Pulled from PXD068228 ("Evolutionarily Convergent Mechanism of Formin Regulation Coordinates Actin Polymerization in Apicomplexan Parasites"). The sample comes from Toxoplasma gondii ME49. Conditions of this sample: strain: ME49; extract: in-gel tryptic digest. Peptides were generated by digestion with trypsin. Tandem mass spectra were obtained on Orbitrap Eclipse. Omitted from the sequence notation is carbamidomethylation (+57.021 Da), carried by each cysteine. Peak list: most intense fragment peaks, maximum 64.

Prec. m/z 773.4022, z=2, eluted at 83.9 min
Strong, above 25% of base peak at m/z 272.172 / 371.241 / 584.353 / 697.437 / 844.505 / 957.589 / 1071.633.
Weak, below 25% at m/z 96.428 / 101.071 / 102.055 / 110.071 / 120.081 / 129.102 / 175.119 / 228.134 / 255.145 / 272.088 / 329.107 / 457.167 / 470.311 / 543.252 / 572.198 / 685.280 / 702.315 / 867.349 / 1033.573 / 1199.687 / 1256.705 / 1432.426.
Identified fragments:
* 175.119 = y1
* 272.172 = y2
* 371.241 = y3
* 470.311 = y4
* 584.353 = y5
* 697.437 = y6
* 844.505 = y7
* 957.589 = y8
* 1071.633 = y9
* 1199.687 = y10
* 1256.705 = y11
* 255.145 = y2-NH3
* 272.088 = b3-H2O
* 329.107 = b4-H2O
* 457.167 = b5-H2O
* 572.198 = b6-NH3
* 685.280 = b7-NH3
* 228.134 = internal NL
* 101.071 = Imm-Q
* 120.081 = Imm-F
Rank 1: DSSGQNLFINVVPR, probability 99%
Modified residues: none; Elemental formula: C67H108N20O22; Theoretical neutral mass: 1544.7947 Da; Precursor mass error: -3.1 ppm; Share of listed intensity explained: 91%; Backbone bonds with an ion: 11 of 13; Source protein: Glutamate/leucine/phenylalanine/valine dehydrogenase family protein (TGME49_249390, S8EVN8); Taxon: Toxoplasma gondii; Precursor neutral mass: 1544.790 Da; Stretches of unproven order: D1-S3